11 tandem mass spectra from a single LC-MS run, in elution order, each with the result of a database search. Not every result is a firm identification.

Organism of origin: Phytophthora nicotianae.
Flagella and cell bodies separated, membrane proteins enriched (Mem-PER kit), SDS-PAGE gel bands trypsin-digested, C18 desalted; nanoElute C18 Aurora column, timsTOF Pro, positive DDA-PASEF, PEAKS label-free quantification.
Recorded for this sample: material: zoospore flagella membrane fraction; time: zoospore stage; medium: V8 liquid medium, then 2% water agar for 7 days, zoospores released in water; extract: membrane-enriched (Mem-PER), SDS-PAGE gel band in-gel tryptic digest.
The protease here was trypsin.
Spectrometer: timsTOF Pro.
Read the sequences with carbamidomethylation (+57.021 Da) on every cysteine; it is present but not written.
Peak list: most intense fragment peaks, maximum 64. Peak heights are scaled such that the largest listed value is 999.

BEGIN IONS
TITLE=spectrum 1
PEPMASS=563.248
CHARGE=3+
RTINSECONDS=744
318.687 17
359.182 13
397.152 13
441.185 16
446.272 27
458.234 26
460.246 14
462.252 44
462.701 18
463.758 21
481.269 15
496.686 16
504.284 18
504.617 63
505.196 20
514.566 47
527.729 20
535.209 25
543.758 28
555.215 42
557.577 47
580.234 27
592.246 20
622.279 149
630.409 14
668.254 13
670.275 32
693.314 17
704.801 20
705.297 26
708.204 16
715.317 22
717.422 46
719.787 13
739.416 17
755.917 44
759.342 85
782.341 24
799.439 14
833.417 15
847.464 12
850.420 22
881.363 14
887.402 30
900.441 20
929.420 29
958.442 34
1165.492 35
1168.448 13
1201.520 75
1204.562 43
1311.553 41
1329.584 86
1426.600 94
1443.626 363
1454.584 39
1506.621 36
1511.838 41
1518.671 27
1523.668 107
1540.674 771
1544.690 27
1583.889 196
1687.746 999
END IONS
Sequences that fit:
1. FPNQN(deam)QAQHCWTR - 75%
2. FPNQNQ(deam)AQHCWTR - 10%
3. other - 15%
Species: Phytophthora nicotianae
Interpreted peaks for the first candidate: p 1687.75 | y12 1540.67 | y11 1443.63 | y4 622.28 | y12-17 1523.67 | y11-17 1426.60 | y10 1329.58 | y5 759.34 | y9 1201.52 | p-17(3+) 557.58 | y3 462.25 | y10-18 1311.55 | y7 958.44 | y6 887.40 | b8 929.42 | y8(2+) 543.76

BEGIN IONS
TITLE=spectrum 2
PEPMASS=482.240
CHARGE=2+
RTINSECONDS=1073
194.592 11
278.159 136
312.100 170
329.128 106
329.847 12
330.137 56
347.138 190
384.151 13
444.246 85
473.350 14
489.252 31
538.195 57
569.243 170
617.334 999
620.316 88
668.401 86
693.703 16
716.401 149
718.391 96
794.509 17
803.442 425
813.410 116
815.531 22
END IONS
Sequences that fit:
1. CSVPQ(deam)IMK - 65%
2. other - 35%
Interpreted peaks: y5 617.33 | y7 803.44 | b3 347.14 | y6 716.40 | b3-18 329.13

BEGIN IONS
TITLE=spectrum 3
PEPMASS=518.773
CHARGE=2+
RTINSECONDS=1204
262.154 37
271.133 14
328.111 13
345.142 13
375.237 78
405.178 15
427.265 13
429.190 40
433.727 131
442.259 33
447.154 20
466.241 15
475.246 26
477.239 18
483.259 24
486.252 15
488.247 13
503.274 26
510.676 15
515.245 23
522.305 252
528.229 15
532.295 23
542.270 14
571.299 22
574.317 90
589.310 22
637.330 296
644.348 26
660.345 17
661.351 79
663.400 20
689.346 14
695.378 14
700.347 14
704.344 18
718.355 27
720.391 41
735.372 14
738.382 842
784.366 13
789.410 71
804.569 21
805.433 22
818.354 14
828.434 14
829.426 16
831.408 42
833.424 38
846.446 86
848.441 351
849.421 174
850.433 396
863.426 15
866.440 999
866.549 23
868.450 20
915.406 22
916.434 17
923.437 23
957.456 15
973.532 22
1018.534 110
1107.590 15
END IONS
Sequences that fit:
1. AVQTDFLSR - 99%
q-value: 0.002; Species: Phytophthora nicotianae; Residues the ladder does not order: S8-R9
Interpreted peaks: y7 866.44 | y6 738.38 | y7-18 848.44 | y5 637.33 | y4 522.31 | y7-17 849.42 | y7(2+) 433.73 | y3 375.24 | y2 262.15 | y8(2+) 483.26 | b5 515.25 | internal-TDFL 477.24 | internal-QTD 345.14

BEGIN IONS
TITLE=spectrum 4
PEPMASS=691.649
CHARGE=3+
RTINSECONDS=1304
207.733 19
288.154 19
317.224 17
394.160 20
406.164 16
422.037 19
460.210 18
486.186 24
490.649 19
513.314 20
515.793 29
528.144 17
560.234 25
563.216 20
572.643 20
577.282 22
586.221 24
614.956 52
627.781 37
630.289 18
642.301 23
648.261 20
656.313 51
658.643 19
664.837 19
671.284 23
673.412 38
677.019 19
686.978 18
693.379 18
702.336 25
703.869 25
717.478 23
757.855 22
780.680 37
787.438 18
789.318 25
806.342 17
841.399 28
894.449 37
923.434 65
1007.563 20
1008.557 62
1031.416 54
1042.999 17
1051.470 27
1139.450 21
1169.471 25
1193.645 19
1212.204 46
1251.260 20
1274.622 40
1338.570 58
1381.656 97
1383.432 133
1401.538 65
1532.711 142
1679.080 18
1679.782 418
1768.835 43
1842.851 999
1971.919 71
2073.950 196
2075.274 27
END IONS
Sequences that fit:
1. TEYFEEEDDKDVANAVAK - 99%
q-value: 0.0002; Residues the ladder does not order: E7-K10, V12-A15, V16-K18
Interpreted peaks: y16 1842.85 | y15 1679.78 | y14 1532.71 | y17 1971.92 | b11 1401.54 | y16(3+) 614.96 | y12 1274.62 | y13(2+) 702.34 | y14-18(2+) 757.86 | b3 394.16 | y8 787.44 | y3 317.22 | internal-FEE 406.16

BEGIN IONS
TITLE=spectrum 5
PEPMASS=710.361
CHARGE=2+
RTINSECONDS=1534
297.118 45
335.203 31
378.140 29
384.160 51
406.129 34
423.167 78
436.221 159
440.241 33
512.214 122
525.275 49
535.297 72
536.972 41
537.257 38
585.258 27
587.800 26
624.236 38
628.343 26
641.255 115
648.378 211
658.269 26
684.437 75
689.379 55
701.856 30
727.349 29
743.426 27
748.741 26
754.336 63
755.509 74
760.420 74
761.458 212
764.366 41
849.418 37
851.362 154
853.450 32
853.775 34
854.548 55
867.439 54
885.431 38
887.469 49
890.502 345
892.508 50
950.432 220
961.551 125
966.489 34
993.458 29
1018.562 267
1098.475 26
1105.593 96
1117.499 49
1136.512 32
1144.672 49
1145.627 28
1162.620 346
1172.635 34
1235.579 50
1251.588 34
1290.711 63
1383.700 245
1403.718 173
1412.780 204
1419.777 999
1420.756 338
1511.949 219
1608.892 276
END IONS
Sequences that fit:
1. EQGSGAEILVTGMK - 99%
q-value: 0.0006; Species: Phytophthora nicotianae; Residues the ladder does not order: E1-Q2, T11-K14
Interpreted peaks: y12 1162.62 | y8 890.50 | y10 1018.56 | y7 761.46 | y6 648.38 | y4 436.22 | y9 961.55 | b6-18 512.21 | b7-18 641.26 | y11 1105.59 | y5 535.30 | b8-18 754.34 | b3-18 297.12 | b9 885.43 | b10-18 966.49 | p-17(2+) 701.86

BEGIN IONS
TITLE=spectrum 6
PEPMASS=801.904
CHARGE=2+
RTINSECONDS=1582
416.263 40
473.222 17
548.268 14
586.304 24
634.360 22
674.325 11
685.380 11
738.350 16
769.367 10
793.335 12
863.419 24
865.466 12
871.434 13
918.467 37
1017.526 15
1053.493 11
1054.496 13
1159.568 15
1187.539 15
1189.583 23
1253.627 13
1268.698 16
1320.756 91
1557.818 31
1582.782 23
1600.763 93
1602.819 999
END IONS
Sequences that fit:
1. ATYHLVGQWMPATK - 60%
2. other - 40%
Interpreted peaks: y4 416.26 | y8 918.47 | b5 586.30 | b4 473.22 | y9 1017.53 | b6 685.38

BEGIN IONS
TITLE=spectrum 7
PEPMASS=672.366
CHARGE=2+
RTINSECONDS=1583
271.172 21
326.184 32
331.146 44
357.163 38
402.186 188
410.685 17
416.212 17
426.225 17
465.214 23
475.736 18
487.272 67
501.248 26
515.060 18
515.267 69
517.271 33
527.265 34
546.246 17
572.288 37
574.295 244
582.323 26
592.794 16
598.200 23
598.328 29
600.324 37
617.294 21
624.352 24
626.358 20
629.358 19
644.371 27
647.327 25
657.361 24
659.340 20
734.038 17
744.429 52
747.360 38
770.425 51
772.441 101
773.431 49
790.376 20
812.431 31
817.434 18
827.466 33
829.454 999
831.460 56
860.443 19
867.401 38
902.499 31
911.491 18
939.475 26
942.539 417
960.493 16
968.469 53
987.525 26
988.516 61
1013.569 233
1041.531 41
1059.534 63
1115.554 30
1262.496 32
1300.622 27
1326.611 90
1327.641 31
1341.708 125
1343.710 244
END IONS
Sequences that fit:
1. AAGMAIGVVGDAGVR - 90%
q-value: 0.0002; Residues the ladder does not order: A1-M4, D11-R15
Interpreted peaks: y9 829.45 | y10 942.54 | p 1343.71 | y6 574.30 | y11 1013.57 | b5 402.19 | y8 772.44 | b6 515.27 | a6 487.27 | b9 770.43 | b4 331.15 | b7 572.29 | y5 517.27 | y9-17 812.43

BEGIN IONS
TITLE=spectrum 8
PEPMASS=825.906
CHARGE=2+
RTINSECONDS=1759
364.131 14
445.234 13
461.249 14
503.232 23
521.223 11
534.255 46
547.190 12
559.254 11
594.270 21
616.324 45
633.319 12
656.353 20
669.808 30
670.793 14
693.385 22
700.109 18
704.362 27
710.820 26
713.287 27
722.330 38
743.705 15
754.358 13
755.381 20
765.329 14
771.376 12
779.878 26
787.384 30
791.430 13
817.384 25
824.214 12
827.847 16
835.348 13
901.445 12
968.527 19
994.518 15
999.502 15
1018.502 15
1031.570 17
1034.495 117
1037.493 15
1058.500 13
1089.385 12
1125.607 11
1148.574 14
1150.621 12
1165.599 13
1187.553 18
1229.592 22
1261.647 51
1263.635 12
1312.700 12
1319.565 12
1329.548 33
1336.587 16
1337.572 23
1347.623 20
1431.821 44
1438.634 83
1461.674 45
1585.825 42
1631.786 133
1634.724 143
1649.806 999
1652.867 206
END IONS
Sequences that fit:
1. M(ox)AGINLGCLAVSGEGGK at M+1 - 85%
2. other - 15%
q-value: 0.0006; Species: Phytophthora nicotianae; Residues the ladder does not order: M1-I4, G7-L9, S12-K17
Interpreted peaks: p 1649.81 | y11 1034.50 | y13 1261.65 | y6 534.26 | b6 616.32 | y8 704.36 | b5 503.23 | y7 633.32

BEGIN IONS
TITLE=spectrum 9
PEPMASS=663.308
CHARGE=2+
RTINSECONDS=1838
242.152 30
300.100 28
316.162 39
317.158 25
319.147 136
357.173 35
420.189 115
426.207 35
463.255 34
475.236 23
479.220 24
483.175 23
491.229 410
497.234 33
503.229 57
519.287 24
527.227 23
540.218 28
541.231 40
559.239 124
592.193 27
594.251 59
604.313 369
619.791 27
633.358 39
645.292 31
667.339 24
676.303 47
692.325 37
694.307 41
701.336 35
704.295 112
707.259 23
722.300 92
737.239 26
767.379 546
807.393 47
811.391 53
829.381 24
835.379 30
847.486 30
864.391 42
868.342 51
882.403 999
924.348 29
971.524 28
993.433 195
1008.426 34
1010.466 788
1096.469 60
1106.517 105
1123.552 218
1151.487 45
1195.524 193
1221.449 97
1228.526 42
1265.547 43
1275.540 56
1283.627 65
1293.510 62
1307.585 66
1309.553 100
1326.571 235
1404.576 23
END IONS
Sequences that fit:
1. SDLQDYIATHY - 99%
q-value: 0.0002; Residues the ladder does not order: H10-Y11
Interpreted peaks: y7 882.40 | y8 1010.47 | y6 767.38 | y4 491.23 | y5 604.31 | y9 1123.55 | y8-17 993.43 | y2 319.15 | b5 559.24 | y3 420.19 | b6-18 704.30 | y9-17 1106.52 | b6 722.30 | a7 807.39 | y7-18 864.39 | a6 694.31 | b5-18 541.23 | b4-18 426.21 | internal-LQ 242.15 | b7 835.38 | y10(2+) 619.79

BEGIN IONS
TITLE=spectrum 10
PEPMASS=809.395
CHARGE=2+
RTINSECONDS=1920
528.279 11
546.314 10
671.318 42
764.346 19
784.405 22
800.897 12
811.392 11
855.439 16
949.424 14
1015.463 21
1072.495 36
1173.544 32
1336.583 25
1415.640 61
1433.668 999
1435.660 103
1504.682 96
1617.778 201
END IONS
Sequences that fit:
1. LAPYTGCALGEYFR - 99%
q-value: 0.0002; Species: Phytophthora nicotianae; Residues the ladder does not order: G10-R14
Interpreted peaks: y12 1433.67 | p 1617.78 | y13 1504.68 | y12-18 1415.64 | y5 671.32 | y9 1072.50 | y10 1173.54 | y11 1336.58 | y6 784.41 | y8 1015.46 | y7 855.44 | b5-18 528.28

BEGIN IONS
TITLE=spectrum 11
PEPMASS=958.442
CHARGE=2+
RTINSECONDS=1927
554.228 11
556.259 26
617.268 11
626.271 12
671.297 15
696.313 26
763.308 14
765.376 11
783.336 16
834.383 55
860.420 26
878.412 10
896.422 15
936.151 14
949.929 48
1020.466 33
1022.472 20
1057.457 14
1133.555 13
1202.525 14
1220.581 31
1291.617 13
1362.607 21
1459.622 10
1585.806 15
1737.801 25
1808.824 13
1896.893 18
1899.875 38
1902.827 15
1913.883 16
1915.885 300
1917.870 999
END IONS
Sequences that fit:
1. YFQN(deam)AASICPSSWVER - 50%
2. YFQ(deam)NAASICPSSWVER - 35%
Species: Phytophthora nicotianae
Interpreted peaks for the first candidate: p 1915.89 | p-17(2+) 949.93 | y8 1020.47 | y10 1220.58 | b7 783.34 | b8 896.42 | y9 1133.56 | y11 1291.62 | b4 554.23 | b8-18 878.41